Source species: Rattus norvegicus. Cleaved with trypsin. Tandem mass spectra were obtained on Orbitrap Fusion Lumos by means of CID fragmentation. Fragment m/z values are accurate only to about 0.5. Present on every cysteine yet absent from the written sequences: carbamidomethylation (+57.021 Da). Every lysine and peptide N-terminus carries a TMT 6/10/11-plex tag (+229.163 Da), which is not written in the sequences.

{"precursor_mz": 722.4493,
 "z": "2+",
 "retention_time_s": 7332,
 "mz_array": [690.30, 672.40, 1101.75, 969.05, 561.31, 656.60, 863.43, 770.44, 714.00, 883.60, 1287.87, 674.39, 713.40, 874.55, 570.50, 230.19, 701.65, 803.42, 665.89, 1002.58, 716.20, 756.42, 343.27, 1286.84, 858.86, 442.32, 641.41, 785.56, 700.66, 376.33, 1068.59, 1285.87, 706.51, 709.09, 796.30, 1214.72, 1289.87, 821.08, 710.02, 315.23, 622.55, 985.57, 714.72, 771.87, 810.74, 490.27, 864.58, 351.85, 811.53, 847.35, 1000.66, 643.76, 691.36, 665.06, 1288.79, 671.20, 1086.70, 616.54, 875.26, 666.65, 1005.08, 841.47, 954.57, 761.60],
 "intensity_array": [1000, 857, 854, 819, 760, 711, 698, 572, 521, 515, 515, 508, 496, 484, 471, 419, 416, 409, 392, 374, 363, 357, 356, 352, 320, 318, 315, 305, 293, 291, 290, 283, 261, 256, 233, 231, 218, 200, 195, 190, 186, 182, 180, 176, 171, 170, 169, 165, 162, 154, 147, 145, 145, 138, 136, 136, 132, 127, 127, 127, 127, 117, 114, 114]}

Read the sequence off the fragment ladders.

The precursor has m/z 722.4493 and charge 2+, which gives a neutral mass of 1442.884 Da.

y series, reading in from the C-terminus, initial value water plus a proton (19.018):
y1 376.33: +357.31 = K(+229.16)
y3 561.31: +184.98 = possibly A + N, or G + Q (order not shown)
y4 674.39: +113.08 = L/I
y5 803.42: +129.03 = E
y6 874.55: +71.13 = A
y7 1002.58: +128.03 = Q
y8 1101.75: +99.17 = V
What is left from the last y ion to MH+: 342.14 = L/I with the terminal +229.16

b-ion series, N-terminus onward, starting at 1.007 (a proton):
b1 343.27: +342.26 = L/I with the terminal +229.16
b2 442.32: +99.05 = V
b3 570.50: +128.18 = Q
b4 641.41: +70.91 = A
b5 770.44: +129.03 = E
b6 883.60: +113.16 = L/I
b8 1068.59: +184.99 = possibly A + N, or G + Q (order not shown)
How far from the last b ion to MH+ minus water? 357.29 = K(+229.16)

These steps get as far as LVQAEL<184.99>K, leaving the gaps open. L = Leu or Ile.

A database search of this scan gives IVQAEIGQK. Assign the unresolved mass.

Gap 184.99 -> GQ (185.080)
Total: 1442.886 Da calculated, 1442.884 Da from the precursor.

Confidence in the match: almost certain, 99%
Marked peaks: {"a1": 315.23, "b1": 343.27, "y1": 376.33, "b2": 442.32, "y3": 561.31, "b3": 570.50, "b4": 641.41, "y4": 674.39, "precursor-H2O 2+": 713.40, "b5": 770.44, "y5": 803.42, "y6": 874.55, "b6": 883.60, "y7-NH3": 985.57, "y7": 1002.58, "b8": 1068.59, "y8": 1101.75}